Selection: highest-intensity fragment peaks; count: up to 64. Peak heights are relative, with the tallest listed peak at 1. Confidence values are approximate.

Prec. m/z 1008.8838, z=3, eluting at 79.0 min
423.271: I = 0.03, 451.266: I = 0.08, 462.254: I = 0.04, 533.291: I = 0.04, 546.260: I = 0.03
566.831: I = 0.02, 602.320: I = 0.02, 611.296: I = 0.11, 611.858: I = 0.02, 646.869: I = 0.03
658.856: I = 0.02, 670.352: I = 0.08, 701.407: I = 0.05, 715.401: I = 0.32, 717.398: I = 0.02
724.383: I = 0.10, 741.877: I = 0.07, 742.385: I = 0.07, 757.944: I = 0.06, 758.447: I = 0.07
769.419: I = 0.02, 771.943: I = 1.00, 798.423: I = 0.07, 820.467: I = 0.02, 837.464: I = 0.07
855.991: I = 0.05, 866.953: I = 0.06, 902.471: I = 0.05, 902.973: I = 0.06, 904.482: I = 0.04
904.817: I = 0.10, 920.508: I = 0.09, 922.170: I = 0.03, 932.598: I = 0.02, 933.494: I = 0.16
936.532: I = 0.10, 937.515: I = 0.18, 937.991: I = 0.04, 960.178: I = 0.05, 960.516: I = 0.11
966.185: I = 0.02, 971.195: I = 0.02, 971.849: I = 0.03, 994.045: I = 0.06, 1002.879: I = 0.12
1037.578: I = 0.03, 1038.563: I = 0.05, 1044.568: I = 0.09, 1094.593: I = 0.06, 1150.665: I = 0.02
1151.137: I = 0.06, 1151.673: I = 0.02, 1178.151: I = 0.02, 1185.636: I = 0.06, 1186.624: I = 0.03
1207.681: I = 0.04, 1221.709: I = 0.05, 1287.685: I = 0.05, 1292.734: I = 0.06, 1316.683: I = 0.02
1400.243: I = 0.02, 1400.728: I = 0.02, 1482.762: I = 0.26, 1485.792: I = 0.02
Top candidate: LLSHC(+57.02)LLVTLAAHLPAEFTPAVHASLDK 0.99
PTMs: carbamidomethylation on C5; Mass error: +1.0 ppm; Matched intensity: 86%; Cleavages seen: 22 of 27; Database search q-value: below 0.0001; Residues whose order the peaks leave open: P20-A21, S25-K28
Peak annotations: b14^2 = 771.943, b13^2 = 715.401, y14 = 1482.762, y9 = 937.515, y26^3 = 933.494, parent-H2O^3 = 1002.879, b5 = 611.296, y25^3+i = 904.817, b8 = 936.532, b6 = 724.383, b19^2 = 1044.568, b17^2 = 920.508, y6 = 670.352, b4 = 451.266, y14^2+i = 742.385, b7 = 837.464, y14^2 = 741.877, y15^2 = 798.423, b12 = 1292.734, y17^2+i = 902.973, y16^2 = 866.953, y21^2 = 1094.593, y11 = 1185.636, b18^2 = 994.045, y22^2 = 1151.137, b16^2 = 855.991, y24^2 = 1287.685, b11 = 1221.709, y10 = 1038.563, y17^2 = 902.471, y5 = 533.291, y4 = 462.254, y18^2 = 937.991, y25^3 = 904.482, y23^2 = 1207.681, a4 = 423.271, b12^2 = 646.869, b9 = 1037.578, b10-H2O^2 = 566.831, b10+i = 1151.673, b10 = 1150.665, b22^2 = 1178.151, y7 = 769.419, b15^2 = 820.467

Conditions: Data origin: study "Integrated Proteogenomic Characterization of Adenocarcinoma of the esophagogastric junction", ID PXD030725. In terms of species, the sample is from Homo sapiens. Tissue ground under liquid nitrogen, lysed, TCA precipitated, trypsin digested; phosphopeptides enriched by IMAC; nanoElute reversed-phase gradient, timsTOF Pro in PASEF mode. Proteins were proteolysed with trypsin.